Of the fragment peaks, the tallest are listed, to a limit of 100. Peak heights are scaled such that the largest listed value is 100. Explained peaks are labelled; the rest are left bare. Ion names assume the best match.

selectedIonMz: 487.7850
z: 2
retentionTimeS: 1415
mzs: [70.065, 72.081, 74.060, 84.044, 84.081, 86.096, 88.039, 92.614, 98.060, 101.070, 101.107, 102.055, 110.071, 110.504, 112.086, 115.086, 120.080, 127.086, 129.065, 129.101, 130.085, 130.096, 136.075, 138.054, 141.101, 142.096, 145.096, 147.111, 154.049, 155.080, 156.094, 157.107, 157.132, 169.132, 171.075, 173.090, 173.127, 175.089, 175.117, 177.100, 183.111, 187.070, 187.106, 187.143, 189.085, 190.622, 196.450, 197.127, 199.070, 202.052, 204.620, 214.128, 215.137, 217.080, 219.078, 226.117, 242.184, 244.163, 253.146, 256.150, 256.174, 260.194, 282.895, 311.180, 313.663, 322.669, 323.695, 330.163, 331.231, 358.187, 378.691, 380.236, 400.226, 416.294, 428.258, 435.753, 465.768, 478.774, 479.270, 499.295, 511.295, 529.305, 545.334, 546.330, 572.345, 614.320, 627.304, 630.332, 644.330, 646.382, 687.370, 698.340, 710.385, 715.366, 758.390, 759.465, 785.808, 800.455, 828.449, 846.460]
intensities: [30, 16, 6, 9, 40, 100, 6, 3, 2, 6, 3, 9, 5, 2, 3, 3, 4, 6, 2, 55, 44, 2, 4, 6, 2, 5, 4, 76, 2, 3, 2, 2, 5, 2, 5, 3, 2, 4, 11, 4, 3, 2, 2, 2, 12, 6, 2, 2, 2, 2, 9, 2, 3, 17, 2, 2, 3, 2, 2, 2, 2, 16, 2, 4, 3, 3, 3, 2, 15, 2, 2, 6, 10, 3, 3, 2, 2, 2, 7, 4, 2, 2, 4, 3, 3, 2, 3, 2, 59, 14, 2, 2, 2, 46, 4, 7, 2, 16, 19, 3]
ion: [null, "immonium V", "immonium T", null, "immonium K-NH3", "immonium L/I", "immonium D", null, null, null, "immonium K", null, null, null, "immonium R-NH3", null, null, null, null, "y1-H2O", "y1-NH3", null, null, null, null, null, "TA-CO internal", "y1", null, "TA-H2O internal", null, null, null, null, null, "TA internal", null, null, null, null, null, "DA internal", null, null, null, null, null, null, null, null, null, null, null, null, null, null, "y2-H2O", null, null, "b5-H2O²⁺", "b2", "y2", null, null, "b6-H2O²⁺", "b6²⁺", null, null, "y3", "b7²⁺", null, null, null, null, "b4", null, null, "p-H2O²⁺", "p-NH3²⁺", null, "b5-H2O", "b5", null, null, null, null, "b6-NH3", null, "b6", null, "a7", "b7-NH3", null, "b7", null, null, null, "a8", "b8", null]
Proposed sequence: RVTATDALK (99%)
Modified residues: none
Formula: C41H75N13O14
Precursor mass error: -0.2 ppm
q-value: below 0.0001
Protein match: calcium/calmodulin-dependent protein kinase (camk2d1, A0A671Y6M3)
Protein's organism: Sparus aurata
Neutral mass: 973.555 Da
Order taken from the database: R1-V2, T3-A4
Probable co-eluting peptide: SEITEIKR, charge 2, m/z 488.28; its peaks: 175.117 y1 | 217.080 b2 | 330.163 b3 | 416.294 y3 | 545.334 y4 | 646.382 y5 | 759.465 y6

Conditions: The sample was taken from Sparus aurata. Conditions of this sample: material: skin mucus; treatment: repeated net-handling. The digesting enzyme was trypsin. Instrument: Q Exactive.